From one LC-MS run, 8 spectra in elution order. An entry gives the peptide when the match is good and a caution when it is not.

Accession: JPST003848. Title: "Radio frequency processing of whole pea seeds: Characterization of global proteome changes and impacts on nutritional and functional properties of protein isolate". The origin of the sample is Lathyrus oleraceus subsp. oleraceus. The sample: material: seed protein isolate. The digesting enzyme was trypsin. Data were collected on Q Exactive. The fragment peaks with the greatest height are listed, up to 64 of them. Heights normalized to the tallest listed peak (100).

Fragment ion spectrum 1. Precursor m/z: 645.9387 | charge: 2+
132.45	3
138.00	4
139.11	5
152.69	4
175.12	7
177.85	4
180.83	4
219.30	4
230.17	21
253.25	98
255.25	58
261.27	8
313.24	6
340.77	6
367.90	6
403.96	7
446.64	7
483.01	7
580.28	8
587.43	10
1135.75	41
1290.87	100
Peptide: unknown
Measured neutral mass: 1289.863 Da

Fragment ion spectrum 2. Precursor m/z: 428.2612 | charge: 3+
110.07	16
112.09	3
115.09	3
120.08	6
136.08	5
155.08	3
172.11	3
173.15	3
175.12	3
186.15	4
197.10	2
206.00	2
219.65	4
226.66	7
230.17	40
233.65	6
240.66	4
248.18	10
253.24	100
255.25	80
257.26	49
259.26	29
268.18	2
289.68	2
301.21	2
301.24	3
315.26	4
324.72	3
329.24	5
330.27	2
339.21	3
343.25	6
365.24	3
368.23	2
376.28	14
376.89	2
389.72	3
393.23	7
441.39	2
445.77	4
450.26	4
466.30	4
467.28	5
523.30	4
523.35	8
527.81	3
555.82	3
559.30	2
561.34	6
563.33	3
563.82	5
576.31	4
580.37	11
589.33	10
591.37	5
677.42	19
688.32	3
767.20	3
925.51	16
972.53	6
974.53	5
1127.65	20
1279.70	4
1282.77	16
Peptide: [TMT6plex]-YGRPGFK[TMT6plex]
Probability correct: 0.95
Other contenders: none in contention
Elemental formula: C55[13C]8H97N13[15N]2O13; Species: Pisum sativum; Measured neutral mass: 1281.762 Da; Order taken from the database: none
Matched peaks: y1 376.28, y2 523.35, y3 580.37, y4 677.42, y4^2+ 339.21, y6^2+ 445.77, b1 393.23, b2 450.26, b3-17 589.33, a1 365.24, p 1282.77, R-17 immonium 112.09, F immonium 120.08, Y immonium 136.08, intact tag 230.17

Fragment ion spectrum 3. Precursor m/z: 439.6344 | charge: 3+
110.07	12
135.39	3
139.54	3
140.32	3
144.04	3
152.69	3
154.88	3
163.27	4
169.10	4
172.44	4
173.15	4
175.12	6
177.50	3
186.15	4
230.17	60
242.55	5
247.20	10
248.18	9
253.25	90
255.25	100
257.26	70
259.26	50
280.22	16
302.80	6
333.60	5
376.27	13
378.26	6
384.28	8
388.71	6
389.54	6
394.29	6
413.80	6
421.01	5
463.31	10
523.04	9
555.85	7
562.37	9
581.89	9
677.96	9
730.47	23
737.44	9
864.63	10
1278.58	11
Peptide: none found
Measured neutral mass: 1315.881 Da

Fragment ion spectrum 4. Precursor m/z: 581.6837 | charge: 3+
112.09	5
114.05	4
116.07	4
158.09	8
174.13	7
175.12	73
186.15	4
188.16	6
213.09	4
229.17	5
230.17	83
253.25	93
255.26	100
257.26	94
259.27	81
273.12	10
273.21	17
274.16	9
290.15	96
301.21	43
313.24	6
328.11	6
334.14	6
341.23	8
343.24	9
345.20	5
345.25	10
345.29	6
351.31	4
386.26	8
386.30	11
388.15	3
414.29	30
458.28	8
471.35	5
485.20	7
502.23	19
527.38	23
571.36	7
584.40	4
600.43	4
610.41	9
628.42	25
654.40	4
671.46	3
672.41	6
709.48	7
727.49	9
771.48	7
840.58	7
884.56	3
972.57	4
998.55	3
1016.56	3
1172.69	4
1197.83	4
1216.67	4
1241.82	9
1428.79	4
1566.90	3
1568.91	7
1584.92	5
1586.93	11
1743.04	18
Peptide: [TMT6plex]-EGVLTSRVTVPSIR
Probability correct: 0.30
Other contenders: another sequence or form 0.70
Measured neutral mass: 1742.029 Da
Matched peaks: y1 175.12, y5 571.36, y6 672.41, y7 771.48, b7 972.57, b9 1172.69, b13 1568.91, y1-17 158.09, y6-18 654.40, p 1743.04, R-17 immonium 112.09, intact tag 230.17

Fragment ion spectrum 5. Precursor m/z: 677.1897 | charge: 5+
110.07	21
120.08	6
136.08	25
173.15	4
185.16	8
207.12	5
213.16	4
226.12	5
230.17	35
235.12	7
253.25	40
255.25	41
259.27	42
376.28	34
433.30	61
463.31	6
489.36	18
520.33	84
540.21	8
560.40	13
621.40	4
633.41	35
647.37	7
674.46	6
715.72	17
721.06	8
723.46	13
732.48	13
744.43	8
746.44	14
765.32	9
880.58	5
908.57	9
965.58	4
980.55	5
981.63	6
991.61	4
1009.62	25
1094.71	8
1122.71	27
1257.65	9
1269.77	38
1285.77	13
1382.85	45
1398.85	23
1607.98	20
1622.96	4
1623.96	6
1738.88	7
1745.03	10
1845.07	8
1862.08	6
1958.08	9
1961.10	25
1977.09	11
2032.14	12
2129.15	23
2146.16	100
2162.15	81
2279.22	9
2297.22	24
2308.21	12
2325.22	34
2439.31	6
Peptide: [+229.1629]-SK[+229.1629]PRTLFLPQC[+45.9877]TDADFILVVLSGK[+229.1629]
Probability correct: 0.90
Other contenders: none in contention
Species: Pisum sativum; Measured neutral mass: 3380.912 Da
Matched peaks: y1 376.28, y2 433.30, y3 520.33, y4 633.41, y5 732.48, b2 674.46, b16 2325.22, b16-17 2308.21, a16 2297.22, F immonium 120.08, intact tag 230.17

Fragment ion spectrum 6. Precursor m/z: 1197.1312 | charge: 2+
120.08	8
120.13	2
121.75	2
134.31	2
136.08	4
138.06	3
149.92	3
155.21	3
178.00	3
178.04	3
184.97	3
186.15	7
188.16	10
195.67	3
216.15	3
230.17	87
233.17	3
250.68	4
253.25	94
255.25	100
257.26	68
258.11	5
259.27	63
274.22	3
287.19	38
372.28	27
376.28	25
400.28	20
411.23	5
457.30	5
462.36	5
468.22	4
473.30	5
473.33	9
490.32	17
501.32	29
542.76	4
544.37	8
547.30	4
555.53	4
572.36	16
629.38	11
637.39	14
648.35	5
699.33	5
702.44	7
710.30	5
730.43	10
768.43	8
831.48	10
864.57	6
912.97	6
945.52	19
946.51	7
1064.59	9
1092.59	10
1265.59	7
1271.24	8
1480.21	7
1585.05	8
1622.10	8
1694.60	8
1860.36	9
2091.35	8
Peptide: [TMT6plex]-GITAGTTNFLQEYMFNK[TMT6plex]
Probability correct: 0.99
Other contenders: none in contention
Elemental formula: C103[13C]8H171N23[15N]2O31S; Species: Pisum sativum; Measured neutral mass: 2392.248 Da; Order taken from the database: L10-Y13
Matched peaks: y1 376.28, y2 490.32, y3 637.39, y4 768.43, b1 287.19, b2 400.28, b3 501.32, b4 572.36, b5 629.38, b6 730.43, b7 831.48, b8 945.52, b9 1092.59, y2-17 473.30, a2 372.28, a3 473.33, a4 544.37, a6 702.44, a9 1064.59, F immonium 120.08, Y immonium 136.08, intact tag 230.17

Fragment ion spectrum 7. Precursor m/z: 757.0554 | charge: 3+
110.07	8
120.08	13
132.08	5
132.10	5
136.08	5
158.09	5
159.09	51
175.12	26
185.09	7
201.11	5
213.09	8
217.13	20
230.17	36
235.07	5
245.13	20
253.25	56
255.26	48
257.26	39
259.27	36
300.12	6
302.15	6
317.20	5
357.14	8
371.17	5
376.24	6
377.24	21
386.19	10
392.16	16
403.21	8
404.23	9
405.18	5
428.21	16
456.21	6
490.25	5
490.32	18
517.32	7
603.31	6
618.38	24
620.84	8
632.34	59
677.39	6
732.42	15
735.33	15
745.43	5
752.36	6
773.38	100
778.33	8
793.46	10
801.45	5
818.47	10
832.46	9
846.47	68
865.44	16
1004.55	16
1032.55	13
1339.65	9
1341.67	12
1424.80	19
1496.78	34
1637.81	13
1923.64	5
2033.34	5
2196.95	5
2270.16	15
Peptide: no peptide assigned
Measured neutral mass: 2268.144 Da

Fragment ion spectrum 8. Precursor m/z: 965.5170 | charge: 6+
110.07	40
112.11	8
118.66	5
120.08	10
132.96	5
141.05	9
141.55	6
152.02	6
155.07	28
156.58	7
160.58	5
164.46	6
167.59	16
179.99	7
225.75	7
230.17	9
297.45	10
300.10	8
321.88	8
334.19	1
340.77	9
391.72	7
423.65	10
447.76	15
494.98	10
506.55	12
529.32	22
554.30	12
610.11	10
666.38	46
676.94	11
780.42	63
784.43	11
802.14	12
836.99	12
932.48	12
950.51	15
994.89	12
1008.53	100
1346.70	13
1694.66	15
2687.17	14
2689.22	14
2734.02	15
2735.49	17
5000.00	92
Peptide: unidentified
Measured neutral mass: 5787.058 Da